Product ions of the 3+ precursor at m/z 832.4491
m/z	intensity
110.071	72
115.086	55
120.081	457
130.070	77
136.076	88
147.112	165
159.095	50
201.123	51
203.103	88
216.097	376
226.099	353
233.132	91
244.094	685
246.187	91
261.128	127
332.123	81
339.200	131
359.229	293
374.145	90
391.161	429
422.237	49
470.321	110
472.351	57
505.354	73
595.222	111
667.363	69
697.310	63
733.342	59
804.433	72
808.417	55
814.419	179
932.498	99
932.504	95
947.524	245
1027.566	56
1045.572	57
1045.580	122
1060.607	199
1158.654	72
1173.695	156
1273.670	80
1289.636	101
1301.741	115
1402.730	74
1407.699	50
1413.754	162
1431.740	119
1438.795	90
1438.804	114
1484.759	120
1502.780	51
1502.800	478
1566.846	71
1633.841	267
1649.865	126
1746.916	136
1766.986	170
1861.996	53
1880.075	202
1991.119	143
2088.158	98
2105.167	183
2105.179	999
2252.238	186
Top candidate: NEFPQLTVQHQLIDSAAMILVK [99%]
PTMs: none; Chemical formula: C112H183N29O33S; Theoretical neutral mass: 2494.3254 Da; Mass error: +0.0 ppm; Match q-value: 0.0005; Neutral mass: 2494.325 Da
Marked peaks: 147.112 = y1; 472.351 = y4; 947.524 = y9; 1060.607 = y10; 1173.695 = y11; 1301.741 = y12; 1438.804 = y13; 1566.846 = y14; 1766.986 = y16; 1880.075 = y17; 2105.179 = y19; 2252.238 = y20; 244.094 = b2; 391.161 = b3; 1991.119 = y18-NH3; 2088.158 = y19-NH3; 216.097 = a2; 201.123 = internal TV; 339.200 = internal PQL; 110.071 = imm H; 120.081 = imm F

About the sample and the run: The proteins were cleaved with trypsin.